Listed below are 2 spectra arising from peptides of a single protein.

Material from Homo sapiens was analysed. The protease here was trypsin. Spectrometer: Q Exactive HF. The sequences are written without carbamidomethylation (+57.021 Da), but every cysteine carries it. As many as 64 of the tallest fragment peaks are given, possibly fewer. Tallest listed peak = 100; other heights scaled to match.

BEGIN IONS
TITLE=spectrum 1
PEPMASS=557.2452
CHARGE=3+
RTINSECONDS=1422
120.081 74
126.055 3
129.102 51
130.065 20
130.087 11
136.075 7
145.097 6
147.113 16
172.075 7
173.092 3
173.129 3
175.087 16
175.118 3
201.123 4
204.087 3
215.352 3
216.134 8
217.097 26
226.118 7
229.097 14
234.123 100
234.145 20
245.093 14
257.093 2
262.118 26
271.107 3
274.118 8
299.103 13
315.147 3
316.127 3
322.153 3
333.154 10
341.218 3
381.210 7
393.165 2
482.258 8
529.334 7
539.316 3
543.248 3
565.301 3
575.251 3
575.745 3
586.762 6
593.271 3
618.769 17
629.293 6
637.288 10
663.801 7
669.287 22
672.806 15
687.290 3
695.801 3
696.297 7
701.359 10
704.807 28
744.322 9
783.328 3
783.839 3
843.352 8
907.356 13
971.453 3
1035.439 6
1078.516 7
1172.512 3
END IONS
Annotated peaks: 147.113 (y1), 234.145 (y2), 381.210 (y3), 482.258 (y4), 629.293 (y5), 315.147 (y5(2+)), 744.322 (y6), 907.356 (y7), 1035.439 (y8), 575.251 (y9(2+)), 618.769 (y10(2+)), 669.287 (y11(2+)), 704.807 (y12(2+)), 262.118 (b2), 333.154 (b3), 129.102 (y1-18), 130.087 (y1-17), 216.134 (y2-18), 843.352 (y7-64), 971.453 (y8-64), 543.248 (y9-64(2+)), 586.762 (y10-64(2+)), 637.288 (y11-64(2+)), 672.806 (y12-64(2+)), 695.801 (y12-18(2+)), 696.297 (y12-17(2+)), 245.093 (b2-17), 316.127 (b3-17), 234.123 (a2), 145.097 (int. AT-28), 173.092 (int. AT), 120.081 (imm(F))
Proposed peptide: NFATSNKM[+31.9898]DM[+15.9949]TFSK
Estimated confidence: probable, 90%

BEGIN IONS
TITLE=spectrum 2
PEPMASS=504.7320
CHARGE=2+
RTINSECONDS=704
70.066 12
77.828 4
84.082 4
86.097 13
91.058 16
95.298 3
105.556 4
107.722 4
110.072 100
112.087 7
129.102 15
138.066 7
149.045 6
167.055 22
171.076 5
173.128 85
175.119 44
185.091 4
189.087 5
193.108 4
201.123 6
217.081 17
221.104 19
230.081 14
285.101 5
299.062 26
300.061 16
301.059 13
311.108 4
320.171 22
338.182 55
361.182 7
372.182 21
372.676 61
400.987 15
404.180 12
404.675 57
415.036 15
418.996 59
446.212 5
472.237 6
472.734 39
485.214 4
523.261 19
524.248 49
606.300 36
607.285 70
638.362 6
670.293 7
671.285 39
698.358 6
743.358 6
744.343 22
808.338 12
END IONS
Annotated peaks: 175.119 (y1), 361.182 (y3), 524.248 (y4), 671.285 (y5), 808.338 (y6), 404.675 (y6(2+)), 201.123 (b2), 338.182 (b3), 485.214 (b4), 607.285 (y5-64), 744.343 (y6-64), 372.676 (y6-64(2+)), 320.171 (b3-18), 173.128 (a2), 472.734 (p-64(2+)), 285.101 (int. HM[+15.9949]), 311.108 (int. M[+15.9949]Y), 86.097 (imm(L/I)), 110.072 (imm(H)), 112.087 (imm(R-17))
Proposed peptide: SLHM[+15.9949]YAN[+0.9840]R
Estimated confidence: secure, 98%

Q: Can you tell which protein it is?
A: Apolipoprotein B-100 (APOB, P04114).